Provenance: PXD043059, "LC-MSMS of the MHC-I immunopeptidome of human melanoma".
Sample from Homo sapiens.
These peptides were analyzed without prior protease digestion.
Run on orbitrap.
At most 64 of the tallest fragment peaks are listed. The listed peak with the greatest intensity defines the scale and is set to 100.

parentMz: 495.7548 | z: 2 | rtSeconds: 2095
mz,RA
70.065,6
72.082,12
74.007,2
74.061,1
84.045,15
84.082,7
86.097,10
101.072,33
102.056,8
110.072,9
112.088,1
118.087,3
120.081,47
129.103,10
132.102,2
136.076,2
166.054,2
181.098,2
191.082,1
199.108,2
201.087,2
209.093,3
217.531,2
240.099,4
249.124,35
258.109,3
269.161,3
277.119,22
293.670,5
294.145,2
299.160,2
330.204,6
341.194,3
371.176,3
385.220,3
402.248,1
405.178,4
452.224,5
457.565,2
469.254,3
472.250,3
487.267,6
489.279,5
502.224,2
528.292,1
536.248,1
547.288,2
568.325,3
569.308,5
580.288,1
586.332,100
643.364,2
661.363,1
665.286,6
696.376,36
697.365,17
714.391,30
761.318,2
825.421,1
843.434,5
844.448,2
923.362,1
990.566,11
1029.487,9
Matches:
  FEQPSRQV: confident, 99%
Modifications: none
Theoretical neutral mass: 989.4930 Da
Precursor error: +2.0 ppm
Explained intensity: 77%
Cleavages seen: 6 of 7
Protein: CDP-diacylglycerol--glycerol-3-phosphate 3-phosphatidyltransferase, mitochondrial (PGS1, Q32NB8)
Species: Homo sapiens
Observed mass: 989.495 Da
Peak assignments: 70.065 -> immonium P, 72.082 -> immonium V, 84.045 -> immonium E-H2O, 101.072 -> immonium Q, 102.056 -> immonium E, 112.088 -> immonium R-NH3, 118.087 -> y1, 120.081 -> immonium F, 240.099 -> internal EQ-H2O, 249.124 -> a2, 258.109 -> internal EQ, 277.119 -> b2, 293.670 -> y5²⁺, 341.194 -> internal PSR, 385.220 -> y3-NH3, 402.248 -> y3, 405.178 -> b3, 469.254 -> internal QPSR, 472.250 -> y4-NH3, 489.279 -> y4, 568.325 -> y5-H2O, 569.308 -> y5-NH3, 586.332 -> y5, 696.376 -> y6-H2O, 697.365 -> y6-NH3, 714.391 -> y6, 825.421 -> y7-H2O, 843.434 -> y7